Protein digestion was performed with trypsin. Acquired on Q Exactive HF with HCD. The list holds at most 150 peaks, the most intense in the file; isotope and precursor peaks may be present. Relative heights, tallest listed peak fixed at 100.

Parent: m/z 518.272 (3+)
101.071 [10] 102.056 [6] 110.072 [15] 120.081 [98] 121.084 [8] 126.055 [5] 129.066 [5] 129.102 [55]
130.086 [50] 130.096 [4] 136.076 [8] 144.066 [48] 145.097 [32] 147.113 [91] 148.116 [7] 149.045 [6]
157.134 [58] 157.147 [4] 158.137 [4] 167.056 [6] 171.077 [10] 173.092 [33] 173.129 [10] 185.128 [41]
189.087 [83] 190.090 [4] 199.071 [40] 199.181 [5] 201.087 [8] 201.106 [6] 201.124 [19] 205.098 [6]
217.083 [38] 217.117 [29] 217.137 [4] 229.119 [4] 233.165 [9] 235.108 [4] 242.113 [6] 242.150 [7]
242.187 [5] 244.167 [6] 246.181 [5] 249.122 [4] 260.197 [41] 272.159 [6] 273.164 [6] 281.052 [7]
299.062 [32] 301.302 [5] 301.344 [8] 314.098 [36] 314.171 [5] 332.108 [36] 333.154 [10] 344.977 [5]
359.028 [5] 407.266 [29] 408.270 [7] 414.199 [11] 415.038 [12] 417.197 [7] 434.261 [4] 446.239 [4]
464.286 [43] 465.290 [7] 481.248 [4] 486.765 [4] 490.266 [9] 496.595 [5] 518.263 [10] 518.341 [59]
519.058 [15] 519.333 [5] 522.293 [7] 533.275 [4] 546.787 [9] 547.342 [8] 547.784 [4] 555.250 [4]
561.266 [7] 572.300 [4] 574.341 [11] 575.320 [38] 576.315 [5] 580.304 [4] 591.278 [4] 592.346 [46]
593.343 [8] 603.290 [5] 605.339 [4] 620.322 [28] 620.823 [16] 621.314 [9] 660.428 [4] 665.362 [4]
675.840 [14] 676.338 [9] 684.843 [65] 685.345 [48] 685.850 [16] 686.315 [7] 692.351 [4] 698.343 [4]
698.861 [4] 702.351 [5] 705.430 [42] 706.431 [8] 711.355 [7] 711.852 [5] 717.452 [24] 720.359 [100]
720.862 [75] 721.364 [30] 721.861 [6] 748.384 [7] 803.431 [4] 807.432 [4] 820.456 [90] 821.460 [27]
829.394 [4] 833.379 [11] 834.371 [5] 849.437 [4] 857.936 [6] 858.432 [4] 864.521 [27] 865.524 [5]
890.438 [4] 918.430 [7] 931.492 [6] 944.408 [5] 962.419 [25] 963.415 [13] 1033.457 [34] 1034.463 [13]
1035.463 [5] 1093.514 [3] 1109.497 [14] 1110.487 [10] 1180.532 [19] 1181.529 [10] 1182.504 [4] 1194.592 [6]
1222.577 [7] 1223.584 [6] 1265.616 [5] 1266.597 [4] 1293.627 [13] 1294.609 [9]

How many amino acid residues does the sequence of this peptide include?
Residues: 13.

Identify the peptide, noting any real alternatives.
IAEFSRTPEDFLK
Confidence in the match: 99%

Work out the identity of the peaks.
immonium E at 102.06, immonium F at 120.08, immonium F 13C at 121.08, y1-H2O at 129.10, y1-NH3 at 130.09, y1 at 147.11, y1 13C at 148.12, a2 at 157.13, a2 13C at 158.14, b2 at 185.13, y2-H2O at 242.19, y2 at 260.20, b3 at 314.17, y3 at 407.27, y3 13C at 408.27, y4 at 522.29, y9++ at 546.79, y10++ at 620.32, y10++ 13C at 620.82, y11-H2O++ at 675.84, y11-H2O++ 13C at 676.34, y11++ at 684.84, y11++ 13C at 685.35, y11++ 13C2 at 685.85, y12-H2O++ at 711.36, y12-H2O++ 13C at 711.85, y12++ at 720.36, y12++ 13C at 720.86, y12++ 13C2 at 721.36, y12++ 13C3 at 721.86, y6 at 748.38, y7 at 849.44
Apparently also in the isolation window: TAFGIISTVK, 2+, precursor 518.80. Ions: b2 at 173.09, y2 at 246.18, y4 at 434.26, b5 at 490.27, y5 at 547.34, y6 at 660.43, y7 at 717.45, y8 at 864.52